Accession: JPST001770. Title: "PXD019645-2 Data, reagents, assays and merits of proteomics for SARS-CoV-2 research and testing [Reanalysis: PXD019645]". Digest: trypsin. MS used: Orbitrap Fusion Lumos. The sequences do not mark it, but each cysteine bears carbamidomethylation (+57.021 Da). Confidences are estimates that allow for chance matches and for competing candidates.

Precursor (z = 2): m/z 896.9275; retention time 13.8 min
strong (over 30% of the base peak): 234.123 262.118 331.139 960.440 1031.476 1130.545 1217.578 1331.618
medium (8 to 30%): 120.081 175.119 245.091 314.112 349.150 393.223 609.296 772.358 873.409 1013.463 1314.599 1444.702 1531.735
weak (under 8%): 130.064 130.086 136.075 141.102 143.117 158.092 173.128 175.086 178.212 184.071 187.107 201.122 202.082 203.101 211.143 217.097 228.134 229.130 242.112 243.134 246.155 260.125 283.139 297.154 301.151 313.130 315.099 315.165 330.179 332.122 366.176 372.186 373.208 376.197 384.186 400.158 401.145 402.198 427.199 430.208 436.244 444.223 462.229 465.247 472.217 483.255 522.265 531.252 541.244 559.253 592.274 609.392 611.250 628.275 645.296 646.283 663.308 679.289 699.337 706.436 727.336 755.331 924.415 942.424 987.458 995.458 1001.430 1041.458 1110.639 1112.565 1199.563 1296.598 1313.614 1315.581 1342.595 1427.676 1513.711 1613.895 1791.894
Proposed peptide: NFSINSVASTYSEFAR (near certain)
Modifications: none; Calculated mass: 1791.8428 Da; Error: -1.3 ppm; Matched intensity: 87%; Backbone bonds with an ion: 14 of 15; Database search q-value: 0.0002; Precursor neutral mass: 1791.840 Da; Residues whose order the peaks leave open: N1-F2
Interpreted peaks:
  120.081 imm(F)
  136.075 imm(Y)
  158.092 y1-NH3+
  173.128 internal SI-CO
  175.119 y1+
  184.071 internal NS-H2O
  187.107 internal SV
  201.122 internal SI
  202.082 internal NS
  228.134 internal IN
  229.130 y2-NH3+
  234.123 a2+
  242.112 internal AST-H2O
  245.091 b2-NH3+
  246.155 y2+
  260.125 internal AST
  262.118 b2+
  283.139 internal NSV-H2O
  297.154 internal SIN-H2O
  301.151 internal NSV
  315.165 internal SIN
  331.139 b3-H2O+
  332.122 b3-NH3+
  349.150 b3+
  372.186 internal NSVA
  376.197 y3-NH3+
  393.223 y3+
  402.198 internal SINS
  444.223 b4-H2O+
  462.229 b4+
  522.265 y4+
  559.253 b5-NH3+
  592.274 y5-NH3+
  609.296 y5+
  645.296 b6-H2O+
  646.283 b6-NH3+
  663.308 b6+
  755.331 y6-NH3+
  772.358 y6+
  873.409 y7+
  942.424 y8-H2O+
  960.440 y8+
  1013.463 y9-H2O+
  1031.476 y9+
  1130.545 y10+
  1199.563 y11-H2O+
  1217.578 y11+
  1313.614 y12-H2O+
  1314.599 y12-NH3+
  1331.618 y12+
  1427.676 y13-NH3+
  1444.702 y13+
  1513.711 y14-H2O+
  1531.735 y14+